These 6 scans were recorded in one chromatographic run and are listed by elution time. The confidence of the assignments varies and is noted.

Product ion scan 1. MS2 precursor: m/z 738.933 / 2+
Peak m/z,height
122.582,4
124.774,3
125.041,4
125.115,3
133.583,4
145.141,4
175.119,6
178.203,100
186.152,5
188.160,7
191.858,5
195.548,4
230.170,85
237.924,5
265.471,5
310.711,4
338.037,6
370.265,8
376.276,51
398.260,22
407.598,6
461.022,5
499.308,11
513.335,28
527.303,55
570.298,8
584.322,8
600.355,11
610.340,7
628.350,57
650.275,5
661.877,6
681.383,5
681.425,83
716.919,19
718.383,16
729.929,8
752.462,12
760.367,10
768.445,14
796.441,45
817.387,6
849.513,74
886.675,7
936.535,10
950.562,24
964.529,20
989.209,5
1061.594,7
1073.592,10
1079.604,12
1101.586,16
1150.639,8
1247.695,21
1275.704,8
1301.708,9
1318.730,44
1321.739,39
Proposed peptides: {"[+229.1629]-PAETPAPAHK[+229.1629]": "99%"}
Elemental formula: C61[13C]8H111N15[15N]2O18; Intensity explained: 63%; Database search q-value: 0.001; Species: Mus musculus; Residues the ladder does not order: P7-A8
Marked peaks:
ion	m/z
intact tag	230.170
a2	370.265
y1	376.276
b2	398.260
a3	499.308
y2	513.335
b3	527.303
a4	600.355
b4-H2O	610.340
b4	628.350
y4	681.425
precursor-H2O++	729.929
y5	752.462
a6	768.445
b6	796.441
y6	849.513
a8	936.535
y7	950.562
b8	964.529
y8-H2O	1061.594
a9	1073.592
y8	1079.604
b9	1101.586
y9	1150.639

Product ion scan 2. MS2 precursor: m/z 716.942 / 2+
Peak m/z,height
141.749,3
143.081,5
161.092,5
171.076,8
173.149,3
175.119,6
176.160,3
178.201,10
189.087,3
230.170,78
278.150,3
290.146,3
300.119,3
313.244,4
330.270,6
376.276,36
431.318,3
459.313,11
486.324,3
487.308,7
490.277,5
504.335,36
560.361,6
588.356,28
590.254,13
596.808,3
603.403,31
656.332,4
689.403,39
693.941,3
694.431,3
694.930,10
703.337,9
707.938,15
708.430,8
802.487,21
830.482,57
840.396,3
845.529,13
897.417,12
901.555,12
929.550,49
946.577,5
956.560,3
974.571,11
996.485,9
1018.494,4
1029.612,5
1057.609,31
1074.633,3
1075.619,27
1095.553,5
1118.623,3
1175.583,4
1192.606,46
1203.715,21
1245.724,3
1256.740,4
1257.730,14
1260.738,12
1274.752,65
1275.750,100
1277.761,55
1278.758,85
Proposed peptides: {"K[+229.1629]TEEIVQK[+229.1629]": "75%", "[+229.1629]-KTEEIVQK[+229.1629]": "10%"}
Same sequence; the site is what is uncertain.
Species: Mus musculus
Marked peaks (first sequence):
ion	m/z
intact tag	230.170
a1	330.270
y1	376.276
a2	431.318
b2	459.313
y2-H2O	486.324
y2-NH3	487.308
y2	504.335
a3	560.361
b3	588.356
y3	603.403
precursor-H2O++	707.938
precursor-NH3++	708.430
a5	802.487
b5	830.482
y5	845.529
a6	901.555
b6	929.550
y6-H2O	956.560
y6	974.571
a7	1029.612
b7	1057.609
y7	1075.619

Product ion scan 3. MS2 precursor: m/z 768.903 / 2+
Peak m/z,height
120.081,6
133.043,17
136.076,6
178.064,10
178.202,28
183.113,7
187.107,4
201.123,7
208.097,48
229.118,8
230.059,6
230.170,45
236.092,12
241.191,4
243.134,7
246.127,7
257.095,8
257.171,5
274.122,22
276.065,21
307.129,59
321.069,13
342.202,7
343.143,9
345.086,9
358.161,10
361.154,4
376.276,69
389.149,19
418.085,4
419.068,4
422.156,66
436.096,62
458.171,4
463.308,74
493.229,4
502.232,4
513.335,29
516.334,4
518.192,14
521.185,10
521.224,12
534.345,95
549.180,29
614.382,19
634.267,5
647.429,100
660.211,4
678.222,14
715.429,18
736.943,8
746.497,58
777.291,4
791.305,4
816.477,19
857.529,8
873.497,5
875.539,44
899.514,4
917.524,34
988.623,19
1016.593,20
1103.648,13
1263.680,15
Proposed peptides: {"IC[+57.0215]C[+57.0215]DLEVLASK[+229.1629]": "99%"}
Elemental formula: C62[13C]4H114N15[15N]O21S2; Intensity explained: 61%; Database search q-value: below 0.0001; Species: Mus musculus; Residues the ladder does not order: I1-C2
Marked peaks:
ion	m/z
imm C(cam)	133.043
internal-DL-CO	201.123
internal-DL	229.118
intact tag	230.170
internal-LE	243.134
a2	246.127
b2	274.122
internal-C[+57.0215]D	276.065
internal-C[+57.0215]C[+57.0215]	321.069
internal-LEV	342.202
internal-DLE	358.161
y1	376.276
internal-C[+57.0215]DL	389.149
internal-C[+57.0215]C[+57.0215]D	436.096
y2	463.308
y3-H2O	516.334
internal-C[+57.0215]DLE	518.192
a4	521.185
y3	534.345
b4	549.180
y4	647.429
y5	746.497
b6	791.305
y6-H2O	857.529
y6	875.539
y7	988.623
y8	1103.648
y9	1263.680

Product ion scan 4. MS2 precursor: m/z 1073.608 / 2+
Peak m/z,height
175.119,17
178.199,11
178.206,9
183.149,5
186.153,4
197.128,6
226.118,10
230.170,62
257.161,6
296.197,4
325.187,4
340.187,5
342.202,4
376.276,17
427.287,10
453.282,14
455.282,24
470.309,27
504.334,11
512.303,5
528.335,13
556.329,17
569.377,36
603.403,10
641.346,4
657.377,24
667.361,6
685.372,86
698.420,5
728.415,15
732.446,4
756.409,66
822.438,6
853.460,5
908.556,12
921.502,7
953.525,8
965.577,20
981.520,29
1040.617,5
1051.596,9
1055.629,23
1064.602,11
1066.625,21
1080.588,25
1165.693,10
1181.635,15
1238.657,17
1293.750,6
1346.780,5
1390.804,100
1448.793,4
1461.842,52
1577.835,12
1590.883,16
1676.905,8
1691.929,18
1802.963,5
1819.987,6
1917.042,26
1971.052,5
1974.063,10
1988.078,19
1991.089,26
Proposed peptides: {"[+229.1629]-PQTEAPQVTGPIEVPVVR": "99%"}
Elemental formula: C93[13C]4H161N24[15N]O29; Intensity explained: 80%; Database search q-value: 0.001; Species: Mus musculus; Residues the ladder does not order: P11-I12, P15-V17
Marked peaks:
ion	m/z
y1	175.119
internal-VP	197.128
internal-PQ	226.118
intact tag	230.170
y2-NH3	257.161
internal-VPV	296.197
internal-PQV	325.187
internal-PIE	340.187
internal-IEV	342.202
a2	427.287
y4-NH3	453.282
b2	455.282
y4	470.309
a3	528.335
b3	556.329
y5	569.377
a4	657.377
b4-H2O	667.361
b4	685.372
y6	698.420
a5	728.415
b5	756.409
b6	853.460
y8	908.556
a7	953.525
y9	965.577
b7	981.520
precursor-H2O++	1064.602
y10	1066.625
b8	1080.588
y11	1165.693
b9	1181.635
b10	1238.657
y12	1293.750
y13	1390.804
b12	1448.793
y14	1461.842
b13	1577.835
y15	1590.883
b14	1676.905
y16	1691.929
y17-NH3	1802.963
y17	1819.987

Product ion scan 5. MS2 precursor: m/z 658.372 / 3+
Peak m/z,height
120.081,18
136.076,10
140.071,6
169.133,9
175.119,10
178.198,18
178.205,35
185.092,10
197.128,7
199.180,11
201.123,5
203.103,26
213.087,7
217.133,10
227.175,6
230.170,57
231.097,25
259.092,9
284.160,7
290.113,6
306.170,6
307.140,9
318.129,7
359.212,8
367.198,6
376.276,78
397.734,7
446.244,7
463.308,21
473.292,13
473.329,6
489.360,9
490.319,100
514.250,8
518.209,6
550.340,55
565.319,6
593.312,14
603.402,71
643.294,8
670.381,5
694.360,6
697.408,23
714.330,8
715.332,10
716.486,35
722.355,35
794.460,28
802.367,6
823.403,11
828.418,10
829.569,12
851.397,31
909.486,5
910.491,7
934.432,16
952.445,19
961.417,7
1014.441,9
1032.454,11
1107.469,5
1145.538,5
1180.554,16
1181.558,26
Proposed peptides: {"TESPVSTEEALLLINK[+229.1629]": "99%"}
Elemental formula: C84[13C]4H150N19[15N]O30; Intensity explained: 42%; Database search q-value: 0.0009; Species: Mus musculus; Residues the ladder does not order: T1-E2, P4-V5, S6-L11
Marked peaks:
ion	m/z
a2	203.103
b2-H2O	213.087
intact tag	230.170
b2	231.097
internal-SPV	284.160
b3	318.129
y1	376.276
y2-NH3	473.292
y2	490.319
b5	514.250
y3	603.402
internal-PVSTEE	643.294
y4	716.486
y5	829.569

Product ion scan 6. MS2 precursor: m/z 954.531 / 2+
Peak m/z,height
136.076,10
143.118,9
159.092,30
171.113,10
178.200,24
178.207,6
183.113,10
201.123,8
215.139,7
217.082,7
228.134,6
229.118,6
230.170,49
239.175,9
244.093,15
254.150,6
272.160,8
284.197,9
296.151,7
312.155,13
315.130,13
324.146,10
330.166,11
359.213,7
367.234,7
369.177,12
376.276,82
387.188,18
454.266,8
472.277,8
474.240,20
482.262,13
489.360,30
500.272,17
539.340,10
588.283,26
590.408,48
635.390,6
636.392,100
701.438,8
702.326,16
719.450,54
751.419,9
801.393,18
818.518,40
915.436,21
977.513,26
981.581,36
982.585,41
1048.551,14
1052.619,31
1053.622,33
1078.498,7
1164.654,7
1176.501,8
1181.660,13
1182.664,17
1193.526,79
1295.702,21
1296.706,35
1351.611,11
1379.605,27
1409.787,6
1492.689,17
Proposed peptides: {"LGLTDINEAYVETLK[+229.1629]": "99%"}
Elemental formula: C83[13C]4H143N18[15N]O28; Intensity explained: 51%; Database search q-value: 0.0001; Species: Mus musculus; Residues the ladder does not order: L1-G2, T4-D5
Marked peaks:
ion	m/z
imm Y	136.076
a2	143.118
b2	171.113
intact tag	230.170
internal-GLT-H2O	254.150
internal-GLT	272.160
b3	284.197
internal-LTD-H2O	312.155
internal-NEA	315.130
internal-LTD	330.166
b4-H2O	367.234
y1	376.276
internal-GLTD	387.188
a5	472.277
b5-H2O	482.262
y2	489.360
b5	500.272
y3	590.408
y4-H2O	701.438
y4	719.450
y5	818.518
y6	981.581
y6 13C	982.585
y7	1052.619
y7 13C	1053.622
y8	1181.660
y8 13C	1182.664
y9	1295.702

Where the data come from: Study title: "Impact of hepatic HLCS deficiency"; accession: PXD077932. organism=Mus musculus. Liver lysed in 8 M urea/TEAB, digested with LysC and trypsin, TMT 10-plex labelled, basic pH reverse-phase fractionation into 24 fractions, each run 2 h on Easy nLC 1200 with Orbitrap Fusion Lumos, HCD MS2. Recorded for this sample: run type: fraction series; material: liver; genotype: Hlcs floxed; time: 24 h fasted; tmt mix: eGFP-injected control and iCre-injected Hlcs liver knockout; fraction: 15. The protein sample was treated with trypsin for digestion. The instrument was Orbitrap Fusion Lumos, and the fragmentation method was HCD.